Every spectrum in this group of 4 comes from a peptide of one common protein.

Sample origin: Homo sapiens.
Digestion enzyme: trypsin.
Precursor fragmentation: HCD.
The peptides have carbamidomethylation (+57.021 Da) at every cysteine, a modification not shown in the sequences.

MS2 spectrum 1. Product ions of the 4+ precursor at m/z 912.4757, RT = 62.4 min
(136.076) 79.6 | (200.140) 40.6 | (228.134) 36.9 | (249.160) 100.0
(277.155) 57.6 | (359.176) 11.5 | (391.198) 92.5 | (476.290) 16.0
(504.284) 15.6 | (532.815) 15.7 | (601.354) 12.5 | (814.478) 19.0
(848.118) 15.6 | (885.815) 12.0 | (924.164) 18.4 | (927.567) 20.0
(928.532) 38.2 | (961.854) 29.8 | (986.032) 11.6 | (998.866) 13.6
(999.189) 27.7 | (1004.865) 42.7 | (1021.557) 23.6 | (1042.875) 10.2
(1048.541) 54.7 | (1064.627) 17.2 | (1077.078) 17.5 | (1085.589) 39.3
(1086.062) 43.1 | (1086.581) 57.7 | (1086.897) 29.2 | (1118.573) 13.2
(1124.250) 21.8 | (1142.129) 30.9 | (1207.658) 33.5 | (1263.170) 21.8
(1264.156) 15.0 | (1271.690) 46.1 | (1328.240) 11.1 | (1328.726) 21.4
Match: YLNLMENNIQMIQADTFRHLHHLEVLQLGR
Confidence: 0.99
What each peak is: 136.076 (Y immonium); 200.140 (int LN-CO); 228.134 (int LN); 249.160 (a2); 277.155 (b2); 359.176 (int NLM); 391.198 (b3); 476.290 (a4); 504.284 (b4); 532.815 (y9++); 601.354 (y10++); 814.478 (y7); 848.118 (y21+++); 885.815 (y22+++); 927.567 (y8); 928.532 (y15++); 961.854 (y24+++); 986.032 (y16++); 1004.865 (y25+++); 1021.557 (y17++); 1048.541 (y26+++); 1064.627 (y9); 1077.078 (y18-NH3++); 1085.589 (y18++); 1124.250 (y28+++); 1142.129 (y19++); 1207.658 (y20++); 1263.170 (y21-NH3++); 1271.690 (y21++); 1328.240 (y22++)

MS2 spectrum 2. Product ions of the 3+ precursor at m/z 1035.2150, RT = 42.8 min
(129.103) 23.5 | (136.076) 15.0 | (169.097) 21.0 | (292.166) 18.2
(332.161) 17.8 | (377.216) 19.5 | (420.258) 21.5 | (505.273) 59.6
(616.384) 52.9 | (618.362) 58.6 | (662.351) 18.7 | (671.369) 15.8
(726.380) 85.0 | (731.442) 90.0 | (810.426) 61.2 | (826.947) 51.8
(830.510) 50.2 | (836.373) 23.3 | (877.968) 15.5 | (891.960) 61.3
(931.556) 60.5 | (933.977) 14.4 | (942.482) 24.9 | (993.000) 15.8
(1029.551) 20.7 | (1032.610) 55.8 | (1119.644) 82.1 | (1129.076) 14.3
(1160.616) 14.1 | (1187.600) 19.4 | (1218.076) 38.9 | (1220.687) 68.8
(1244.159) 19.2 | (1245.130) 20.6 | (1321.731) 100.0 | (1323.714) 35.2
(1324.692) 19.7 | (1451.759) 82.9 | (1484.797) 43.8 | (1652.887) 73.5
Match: KYKPVPTTSTGYQPAYTTSTTVLIQTTR
Confidence: 0.99
What each peak is: 136.076 (Y immonium); 169.097 (int PA); 292.166 (b2); 332.161 (int PAY); 377.216 (y3); 420.258 (b3); 505.273 (y4); 616.384 (b5); 618.362 (y5); 662.351 (b12++); 726.380 (b13++); 731.442 (y6); 810.426 (b15++); 826.947 (y15++); 830.510 (y7); 891.960 (b16++); 931.556 (y8); 933.977 (b17-NH3++); 942.482 (b17++); 993.000 (b18++); 1029.551 (prec-NH3+++); 1032.610 (y9); 1119.644 (y10); 1160.616 (b11); 1187.600 (y22-NH3++); 1220.687 (y11); 1321.731 (y12); 1323.714 (b12); 1451.759 (b13); 1484.797 (y13); 1652.887 (y15)

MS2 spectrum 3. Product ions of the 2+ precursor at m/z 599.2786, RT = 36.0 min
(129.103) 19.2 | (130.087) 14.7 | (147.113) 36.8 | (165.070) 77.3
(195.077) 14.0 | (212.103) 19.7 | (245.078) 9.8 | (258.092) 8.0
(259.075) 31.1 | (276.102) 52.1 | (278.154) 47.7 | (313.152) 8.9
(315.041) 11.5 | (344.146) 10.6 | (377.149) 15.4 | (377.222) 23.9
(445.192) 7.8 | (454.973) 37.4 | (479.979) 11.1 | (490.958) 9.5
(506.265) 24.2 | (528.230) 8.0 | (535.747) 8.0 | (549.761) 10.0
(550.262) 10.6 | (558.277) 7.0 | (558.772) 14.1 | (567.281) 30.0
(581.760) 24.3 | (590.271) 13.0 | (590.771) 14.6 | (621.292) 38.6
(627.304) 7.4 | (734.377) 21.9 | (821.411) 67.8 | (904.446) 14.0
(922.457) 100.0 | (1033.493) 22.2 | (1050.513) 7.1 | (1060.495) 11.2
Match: M(ox)QTSLDEVMK
Confidence: 0.99
What each peak is: 129.103 (y1-H2O); 130.087 (y1-NH3); 147.113 (y1); 212.103 (b2-CH4SO); 245.078 (int DE); 258.092 (b2-H2O); 259.075 (b2-NH3); 276.102 (b2); 278.154 (y2); 313.152 (b3-CH4SO); 344.146 (int DEV); 377.149 (b3); 377.222 (y3); 445.192 (int SLDE); 506.265 (y4); 567.281 (prec-CH4SO++); 590.271 (prec-H2O++); 590.771 (prec-NH3++); 621.292 (y5); 734.377 (y6); 821.411 (y7); 904.446 (y8-H2O); 922.457 (y8); 1033.493 (y9-NH3); 1050.513 (y9)

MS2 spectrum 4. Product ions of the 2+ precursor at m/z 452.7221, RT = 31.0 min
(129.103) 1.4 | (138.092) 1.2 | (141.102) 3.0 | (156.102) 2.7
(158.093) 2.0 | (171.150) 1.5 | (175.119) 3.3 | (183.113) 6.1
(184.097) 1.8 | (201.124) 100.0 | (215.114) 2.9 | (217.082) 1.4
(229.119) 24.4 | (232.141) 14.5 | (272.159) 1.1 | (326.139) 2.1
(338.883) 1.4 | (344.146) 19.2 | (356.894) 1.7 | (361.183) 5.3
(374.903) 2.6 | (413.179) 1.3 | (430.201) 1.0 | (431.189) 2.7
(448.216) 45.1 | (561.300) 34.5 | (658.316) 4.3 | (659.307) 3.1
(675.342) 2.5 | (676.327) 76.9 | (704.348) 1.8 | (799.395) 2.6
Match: DLN(deam)ISEGR
Confidence: 0.99
What each peak is: 158.093 (y1-NH3); 175.119 (y1); 201.124 (a2); 215.114 (y2-NH3); 217.082 (int SE); 229.119 (b2); 232.141 (y2); 326.139 (b3-H2O); 344.146 (b3); 361.183 (y3); 430.201 (y4-H2O); 431.189 (y4-NH3); 448.216 (y4); 561.300 (y5); 658.316 (y6-H2O); 659.307 (y6-NH3); 676.327 (y6)

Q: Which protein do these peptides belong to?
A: Leucine-rich repeat-containing protein 4 (LRRC4, Q9HBW1).

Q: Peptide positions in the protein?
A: YLNLMENNIQMIQADTFRHLHHLEVLQLGR (79-108), DLNISEGR (361-368), KYKPVPTTSTGYQPAYTTSTTVLIQTTR (472-499), MQTSLDEVMK (515-524).

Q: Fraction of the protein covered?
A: Coverage: 76 of 653 residues, 12%.